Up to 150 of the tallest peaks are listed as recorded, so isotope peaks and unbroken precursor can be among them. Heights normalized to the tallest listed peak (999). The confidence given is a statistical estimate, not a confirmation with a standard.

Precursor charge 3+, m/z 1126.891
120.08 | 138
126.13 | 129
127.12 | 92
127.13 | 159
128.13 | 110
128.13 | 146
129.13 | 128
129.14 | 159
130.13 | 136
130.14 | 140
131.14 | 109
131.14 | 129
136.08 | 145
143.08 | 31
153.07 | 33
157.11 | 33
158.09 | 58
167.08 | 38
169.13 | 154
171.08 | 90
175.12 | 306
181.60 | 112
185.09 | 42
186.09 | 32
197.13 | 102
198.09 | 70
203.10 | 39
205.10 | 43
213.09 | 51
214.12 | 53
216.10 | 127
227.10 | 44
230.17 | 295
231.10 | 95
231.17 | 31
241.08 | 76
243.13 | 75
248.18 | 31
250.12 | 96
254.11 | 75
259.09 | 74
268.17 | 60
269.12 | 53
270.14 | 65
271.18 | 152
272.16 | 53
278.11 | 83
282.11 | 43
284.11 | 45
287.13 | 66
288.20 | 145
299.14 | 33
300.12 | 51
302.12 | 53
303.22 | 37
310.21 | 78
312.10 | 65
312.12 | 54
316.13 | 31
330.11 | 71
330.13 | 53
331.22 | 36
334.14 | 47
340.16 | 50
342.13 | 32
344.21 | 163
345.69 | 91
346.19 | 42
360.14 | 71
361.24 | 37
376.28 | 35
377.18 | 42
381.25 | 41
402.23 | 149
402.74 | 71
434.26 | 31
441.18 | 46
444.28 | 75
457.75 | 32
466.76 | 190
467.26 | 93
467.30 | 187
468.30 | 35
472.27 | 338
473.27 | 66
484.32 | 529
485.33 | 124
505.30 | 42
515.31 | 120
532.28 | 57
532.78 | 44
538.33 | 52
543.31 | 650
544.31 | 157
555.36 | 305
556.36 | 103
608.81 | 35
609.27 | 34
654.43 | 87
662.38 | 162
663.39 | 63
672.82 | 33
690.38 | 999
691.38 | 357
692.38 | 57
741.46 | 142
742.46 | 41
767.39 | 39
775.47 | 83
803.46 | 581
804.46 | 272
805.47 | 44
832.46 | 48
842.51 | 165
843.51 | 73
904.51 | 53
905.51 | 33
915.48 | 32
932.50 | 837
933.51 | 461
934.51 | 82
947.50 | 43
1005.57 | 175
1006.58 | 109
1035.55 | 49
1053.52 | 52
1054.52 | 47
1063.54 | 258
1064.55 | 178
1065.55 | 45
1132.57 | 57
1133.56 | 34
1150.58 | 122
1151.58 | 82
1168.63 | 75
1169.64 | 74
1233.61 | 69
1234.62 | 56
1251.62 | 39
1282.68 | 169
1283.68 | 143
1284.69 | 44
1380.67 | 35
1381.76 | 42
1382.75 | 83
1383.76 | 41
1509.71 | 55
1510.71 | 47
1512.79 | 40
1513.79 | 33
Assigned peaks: y1 = 175.12, y2 = 288.20, y4 = 484.32, y5 = 555.36, y6 = 654.43, y7 = 741.46, y8 = 842.51, y9 = 1005.57, y10 = 1168.63, y11 = 1282.68, y12 = 1381.76, y13 = 1512.79, b1 = 344.21, b2 = 472.27, b3 = 543.31, b4 = 690.38, b5 = 803.46, b6 = 932.50, b7 = 1063.54, b8 = 1150.58, b9 = 1251.62, b10 = 1380.67, b11 = 1509.71, y1-H2O = 157.11, y1-NH3 = 158.09, y2-NH3 = 271.18, y4-NH3 = 467.30, y5-NH3 = 538.33, b6-NH3 = 915.48, b8-H2O = 1132.57, b9-H2O = 1233.61, a2 = 444.28, a3 = 515.31, a4 = 662.38, a5 = 775.47, a6 = 904.51, a7 = 1035.55, int. AA = 143.08, int. PV-CO = 169.13, int. AN = 186.09, int. PV = 197.13, int. NT-H2O = 198.09, int. TE-CO = 203.10, int. TE-H2O = 213.09, int. VN = 214.12, int. NT = 216.10, int. TE = 231.10, int. EE-H2O = 241.08, int. IE = 243.13, int. NY-CO = 250.12, int. EE = 259.09, int. VAP = 268.17, int. ANT-H2O = 269.12, int. NY = 278.11, int. ANT = 287.13, int. PVL = 310.21, int. EEA-H2O = 312.12, int. EEA = 330.13, int. TEE-H2O = 342.13, int. TEE = 360.14, int. VNY = 377.18, int. APVL = 381.25, int. NYY = 441.18, immonium F = 120.08, immonium Y = 136.08, tag ion = 230.17, tag reporter = 126.13, tag reporter = 127.12, tag reporter = 127.13, tag reporter = 128.13, tag reporter = 128.13, tag reporter = 129.13, tag reporter = 129.14, tag reporter = 130.13, tag reporter = 130.14, tag reporter = 131.14, tag reporter = 131.14, tag ion isotope = 231.17, y4-NH3 isotope = 468.30, b2 isotope = 473.27, y4 isotope = 485.33, b3 isotope = 544.31, y5 isotope = 556.36, a4 isotope = 663.39, b4 isotope = 691.38, b4 2nd isotope = 692.38, y7 isotope = 742.46, b5 isotope = 804.46, b5 2nd isotope = 805.47, y8 isotope = 843.51, a6 isotope = 905.51, b6 isotope = 933.51, b6 2nd isotope = 934.51, y9 isotope = 1006.58, b7 isotope = 1064.55, b7 2nd isotope = 1065.55, b8 isotope = 1151.58, y10 isotope = 1169.64, b9-H2O isotope = 1234.62, y11 isotope = 1283.68, y11 2nd isotope = 1284.69, b11 isotope = 1510.71, y13 isotope = 1513.79
Best candidate: (+229.16)-NQAFIEMSTEEAANTMVNYYTSVAPVLR - 99%
Mods: a TMT 6/10/11-plex tag on the N-terminus
Explained intensity: 84%
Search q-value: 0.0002
From protein: Polypyrimidine tract-binding protein 1 (Ptbp1, Q00438)
Organism: Rattus norvegicus
Measured neutral mass: 3377.651 Da
Order not shown by the fragments: A12-T15, P25-V26

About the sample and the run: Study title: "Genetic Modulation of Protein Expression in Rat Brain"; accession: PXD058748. organism=Rattus norvegicus. Sample details: material: whole brain. The sample was digested using trypsin. The instrument was Orbitrap Fusion, and the fragmentation method was HCD.